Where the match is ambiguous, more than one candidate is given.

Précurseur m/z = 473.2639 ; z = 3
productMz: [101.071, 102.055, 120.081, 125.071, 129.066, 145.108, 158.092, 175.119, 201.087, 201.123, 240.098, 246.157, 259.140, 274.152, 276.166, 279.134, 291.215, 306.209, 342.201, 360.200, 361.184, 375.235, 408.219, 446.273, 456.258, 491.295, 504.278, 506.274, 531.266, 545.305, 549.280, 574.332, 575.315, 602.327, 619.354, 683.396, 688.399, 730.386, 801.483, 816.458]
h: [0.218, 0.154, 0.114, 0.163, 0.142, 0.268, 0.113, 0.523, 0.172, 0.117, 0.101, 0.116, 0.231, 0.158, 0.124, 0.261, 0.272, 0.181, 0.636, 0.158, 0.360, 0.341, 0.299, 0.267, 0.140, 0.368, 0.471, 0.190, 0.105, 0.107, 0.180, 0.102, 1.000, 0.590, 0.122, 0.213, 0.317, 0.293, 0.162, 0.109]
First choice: [+144.1021]-ESLQQLAEVTR, probability 99%
PTMs: an iTRAQ 4-plex tag on the N-terminus
Molecular formula: C57[13C]3H104N17[15N]O21
Theoretical neutral mass: 1416.7694 Da
Intensity explained: 62%
Backbone bonds with an ion: 9 of 10
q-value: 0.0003
Taxon: Mus musculus
Measured neutral mass: 1416.770 Da
Fragment assignments: y(1) at 175.119, y(2) at 276.166, y(3) at 375.235, y(4) at 504.278, y(5) at 575.315, y(6) at 688.399, y(7) at 816.458, b(1) at 274.152, b(2) at 361.184, b(4) at 602.327, b(5) at 730.386, y(1)-NH3 at 158.092, y(2)-NH3 at 259.140, b(3)-H2O at 456.258, a(1) at 246.157, a(3) at 446.273, a(4) at 574.332, internal-AE at 201.087, internal-SL at 201.123, Imm-Q at 101.071, Imm-E at 102.055, cleaved tag at 145.108

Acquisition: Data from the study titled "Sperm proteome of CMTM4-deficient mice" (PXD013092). The sample is from Mus musculus. Conditions of this sample: material: sperm; itraq mix: Cmtm4 knockout and wild type. Protease used: trypsin. Spectra from Q Exactive.